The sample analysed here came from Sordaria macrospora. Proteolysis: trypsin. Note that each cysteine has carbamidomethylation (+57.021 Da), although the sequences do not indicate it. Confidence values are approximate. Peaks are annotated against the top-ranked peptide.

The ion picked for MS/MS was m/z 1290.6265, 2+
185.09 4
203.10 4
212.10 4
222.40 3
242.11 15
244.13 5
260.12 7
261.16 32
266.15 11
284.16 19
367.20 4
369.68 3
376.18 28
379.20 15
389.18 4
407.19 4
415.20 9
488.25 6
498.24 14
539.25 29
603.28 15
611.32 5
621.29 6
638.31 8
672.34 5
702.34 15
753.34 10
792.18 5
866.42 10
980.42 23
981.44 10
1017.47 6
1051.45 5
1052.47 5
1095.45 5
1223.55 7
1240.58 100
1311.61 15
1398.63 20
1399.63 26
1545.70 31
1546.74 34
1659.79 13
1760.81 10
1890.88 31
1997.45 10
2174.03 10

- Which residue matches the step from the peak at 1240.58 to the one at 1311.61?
  The gap is 71.03, which matches alanine (A), residue mass 71.04.

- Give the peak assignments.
  1240.58 y10; 261.16 y2; 1890.88 y16; 1545.70 y13; 539.25 y4; 376.18 y3; 1399.63 y12 iso1; 1398.63 y12; 284.16 int(PSV); 603.28 int(PNYLD); 379.20 a4; 1311.61 y11; 242.11 b3-H2O; 702.34 int(PNYLDV); 266.15 int(PSV-H2O); 866.42 y7; 2174.03 y19; 753.34 y6; 638.31 y5; 260.12 b3; 1223.55 y10-NH3; 621.29 y5-NH3; 672.34 b7-H2O; 244.13 y2-NH3; 212.10 int(PN); 389.18 b4-H2O; 185.09 b2-H2O; 203.10 b2; 407.19 b4

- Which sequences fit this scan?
  - TTGFPSVMTIFSAPNYLDVYN(+0.98)NK (prob. 95%)
- TTGFPSVMTIFSAPNYLDVYNN(+0.98)K (prob. 5%)
The peaks do not settle the modification site.